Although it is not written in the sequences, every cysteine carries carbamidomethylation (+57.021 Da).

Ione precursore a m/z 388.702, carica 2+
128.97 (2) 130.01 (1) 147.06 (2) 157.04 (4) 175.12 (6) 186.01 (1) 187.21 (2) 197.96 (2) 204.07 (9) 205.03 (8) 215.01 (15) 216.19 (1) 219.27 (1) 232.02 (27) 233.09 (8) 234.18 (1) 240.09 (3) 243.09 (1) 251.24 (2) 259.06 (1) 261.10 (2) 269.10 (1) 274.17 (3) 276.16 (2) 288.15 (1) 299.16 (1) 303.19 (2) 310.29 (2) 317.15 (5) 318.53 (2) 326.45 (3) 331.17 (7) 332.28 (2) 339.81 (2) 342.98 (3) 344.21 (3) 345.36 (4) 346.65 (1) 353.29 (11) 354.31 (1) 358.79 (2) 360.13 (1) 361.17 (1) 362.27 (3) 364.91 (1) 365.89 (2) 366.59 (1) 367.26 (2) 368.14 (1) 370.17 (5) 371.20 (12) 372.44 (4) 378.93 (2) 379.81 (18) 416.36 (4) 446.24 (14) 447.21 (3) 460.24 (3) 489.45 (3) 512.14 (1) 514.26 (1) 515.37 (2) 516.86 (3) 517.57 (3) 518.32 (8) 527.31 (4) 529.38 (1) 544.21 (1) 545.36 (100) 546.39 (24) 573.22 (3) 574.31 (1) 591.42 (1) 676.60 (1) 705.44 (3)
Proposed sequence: ACVELGK
Reliability: near certain
Chemical formula: C32H57N9O11S | Matched intensity: 60% | Bonds covered: 6 of 6 | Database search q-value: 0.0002 | Protein match: ATP-dependent protease subunit HslV (hslV, Q1D802) | Taxon: Myxococcus xanthus | Neutral mass: 775.389 Da
Labelled peaks:
147.06: y_1
317.15: y_3
446.24: y_4
545.36: y_5
705.44: y_6
353.29: y_6++
232.02: b_2
331.17: b_3
460.24: b_4
573.22: b_5
527.31: y_5-H2O
303.19: a_3
204.07: y_2 or a_2
379.81: precursor-H2O++
447.21: y_4 isotope
546.39: y_5 isotope
574.31: b_5 isotope

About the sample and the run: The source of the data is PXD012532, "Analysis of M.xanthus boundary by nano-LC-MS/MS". Species of origin: Myxococcus xanthus DK 1622. The sample: strain: DK1622; material: colony cells from interaction zone; medium: CTT agar (1.5%); pairing: wild type with wild type (non-boundary); genotype: wild type. Digest: trypsin. Acquisition details: instrument LTQ Orbitrap Velos, fragmentation CID. Fragment masses are of low resolution, good to about 0.5 m/z.